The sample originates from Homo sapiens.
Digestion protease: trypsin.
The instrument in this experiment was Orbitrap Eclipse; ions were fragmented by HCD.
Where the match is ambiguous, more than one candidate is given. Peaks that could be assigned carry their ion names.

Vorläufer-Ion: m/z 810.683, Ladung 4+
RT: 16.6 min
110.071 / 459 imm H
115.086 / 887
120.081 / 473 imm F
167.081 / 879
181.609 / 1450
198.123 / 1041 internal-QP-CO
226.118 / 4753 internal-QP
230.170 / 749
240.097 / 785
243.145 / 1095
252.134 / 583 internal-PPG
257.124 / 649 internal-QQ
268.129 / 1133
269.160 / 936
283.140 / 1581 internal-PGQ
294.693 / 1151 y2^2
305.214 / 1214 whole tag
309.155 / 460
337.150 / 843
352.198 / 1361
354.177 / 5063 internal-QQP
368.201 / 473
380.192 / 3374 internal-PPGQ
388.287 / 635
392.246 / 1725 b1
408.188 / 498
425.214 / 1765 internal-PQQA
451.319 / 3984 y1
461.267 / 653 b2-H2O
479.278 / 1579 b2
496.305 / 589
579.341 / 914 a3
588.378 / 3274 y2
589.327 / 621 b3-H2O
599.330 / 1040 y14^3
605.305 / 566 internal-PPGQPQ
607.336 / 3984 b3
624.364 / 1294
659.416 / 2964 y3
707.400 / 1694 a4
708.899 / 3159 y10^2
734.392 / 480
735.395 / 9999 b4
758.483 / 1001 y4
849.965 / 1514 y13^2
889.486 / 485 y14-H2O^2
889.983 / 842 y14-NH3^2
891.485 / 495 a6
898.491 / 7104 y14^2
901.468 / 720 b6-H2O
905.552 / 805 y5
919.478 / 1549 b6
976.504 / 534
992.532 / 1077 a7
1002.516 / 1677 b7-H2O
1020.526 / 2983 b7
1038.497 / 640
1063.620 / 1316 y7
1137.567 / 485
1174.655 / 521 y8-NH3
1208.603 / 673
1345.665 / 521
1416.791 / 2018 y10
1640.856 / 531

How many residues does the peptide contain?
It contains 25 residues.

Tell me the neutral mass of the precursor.
Evaluating 4 × (m/z − 1.00728) gives 3238.703 Da.

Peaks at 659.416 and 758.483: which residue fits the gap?
That is a gap of 99.067, so it matches valine (V) (residue mass 99.068).

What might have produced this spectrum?
[TMTpro]-SSQQPSTPQQAPPGQPQQGTFVAHK[TMTpro] (prob. 99%)

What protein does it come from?
Zinc finger CCCH domain-containing protein 18 (ZC3H18, Q86VM9), residues 790 to 814.